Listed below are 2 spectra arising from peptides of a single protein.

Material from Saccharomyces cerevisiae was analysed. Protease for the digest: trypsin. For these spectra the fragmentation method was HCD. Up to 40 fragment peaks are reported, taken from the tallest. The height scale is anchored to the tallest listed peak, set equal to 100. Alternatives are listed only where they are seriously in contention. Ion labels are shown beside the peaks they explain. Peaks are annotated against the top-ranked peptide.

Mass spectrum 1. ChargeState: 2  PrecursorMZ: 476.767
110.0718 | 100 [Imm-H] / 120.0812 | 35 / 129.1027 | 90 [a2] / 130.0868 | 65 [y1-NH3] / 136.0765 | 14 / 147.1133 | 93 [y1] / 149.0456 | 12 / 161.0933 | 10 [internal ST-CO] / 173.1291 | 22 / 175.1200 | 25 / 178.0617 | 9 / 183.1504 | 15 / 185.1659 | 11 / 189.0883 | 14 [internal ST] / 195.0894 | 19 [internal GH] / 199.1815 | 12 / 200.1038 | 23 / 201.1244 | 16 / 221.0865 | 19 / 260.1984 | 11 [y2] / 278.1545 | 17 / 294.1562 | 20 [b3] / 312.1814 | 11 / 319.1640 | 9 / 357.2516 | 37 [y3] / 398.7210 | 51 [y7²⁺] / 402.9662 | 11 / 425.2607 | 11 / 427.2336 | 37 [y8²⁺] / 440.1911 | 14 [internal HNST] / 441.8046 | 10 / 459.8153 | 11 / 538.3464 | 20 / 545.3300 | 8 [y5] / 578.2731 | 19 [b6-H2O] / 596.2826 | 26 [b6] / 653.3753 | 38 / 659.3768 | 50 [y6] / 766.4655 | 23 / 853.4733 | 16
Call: VGHNSTPLK (prob. 99%)

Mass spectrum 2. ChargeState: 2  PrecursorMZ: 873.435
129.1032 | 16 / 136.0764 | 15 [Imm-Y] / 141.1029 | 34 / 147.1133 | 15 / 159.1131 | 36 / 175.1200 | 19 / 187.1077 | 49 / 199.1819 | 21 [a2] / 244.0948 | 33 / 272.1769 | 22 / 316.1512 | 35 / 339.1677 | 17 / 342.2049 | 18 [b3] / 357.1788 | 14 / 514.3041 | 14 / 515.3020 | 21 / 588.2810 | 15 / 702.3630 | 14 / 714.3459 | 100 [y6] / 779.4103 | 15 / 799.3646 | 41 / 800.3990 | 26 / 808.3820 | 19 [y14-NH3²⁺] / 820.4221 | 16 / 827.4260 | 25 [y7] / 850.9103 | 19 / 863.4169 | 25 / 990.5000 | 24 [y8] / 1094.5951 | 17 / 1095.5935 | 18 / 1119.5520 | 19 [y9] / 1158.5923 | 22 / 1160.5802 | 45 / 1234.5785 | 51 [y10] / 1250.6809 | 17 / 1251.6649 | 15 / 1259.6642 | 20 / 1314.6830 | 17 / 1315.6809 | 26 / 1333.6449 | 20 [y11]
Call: LLDAVDEYIPTPERD (prob. 99%)

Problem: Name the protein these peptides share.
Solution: Elongation factor Tu, mitochondrial (TUF1, P02992).

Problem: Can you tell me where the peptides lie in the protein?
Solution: LLDAVDEYIPTPERD (230-244), VGHNSTPLK (284-292).

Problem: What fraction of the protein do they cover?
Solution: 5% of the sequence (24 out of 437 residues).